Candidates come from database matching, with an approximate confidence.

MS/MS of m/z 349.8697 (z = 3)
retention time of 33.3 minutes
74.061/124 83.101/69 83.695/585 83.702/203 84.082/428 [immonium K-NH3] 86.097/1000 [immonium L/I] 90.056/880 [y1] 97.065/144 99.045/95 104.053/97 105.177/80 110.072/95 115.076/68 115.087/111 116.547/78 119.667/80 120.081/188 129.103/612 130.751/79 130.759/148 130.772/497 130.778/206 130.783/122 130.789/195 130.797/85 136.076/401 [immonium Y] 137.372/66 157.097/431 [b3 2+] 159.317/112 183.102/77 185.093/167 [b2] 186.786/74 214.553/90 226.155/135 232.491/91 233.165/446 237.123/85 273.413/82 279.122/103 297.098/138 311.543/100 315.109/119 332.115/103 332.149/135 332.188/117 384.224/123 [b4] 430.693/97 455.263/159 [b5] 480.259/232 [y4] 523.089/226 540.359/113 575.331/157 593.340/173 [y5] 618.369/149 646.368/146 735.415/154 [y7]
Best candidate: SPKAALRYAA, probability 98%
Elemental formula: C47H78N14O13
Calculated monoisotopic mass: 1046.5873 Da
Mass error: -0.0 ppm
Backbone bonds with an ion: 6 of 9
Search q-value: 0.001
Protein: Coatomer subunit gamma-1 (COPG1, Q9Y678)
Organism: Homo sapiens
Precursor neutral mass: 1046.587 Da
Residues the ladder does not order: S1-P2, R7-A9

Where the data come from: Material from Homo sapiens was analysed. Recorded for this sample: material: leukemic blasts; clinical group: acute myeloid leukemia; extract: MHC class I peptides. No digest: the peptides were measured without adding a protease. Analysis was carried out on Q Exactive HF.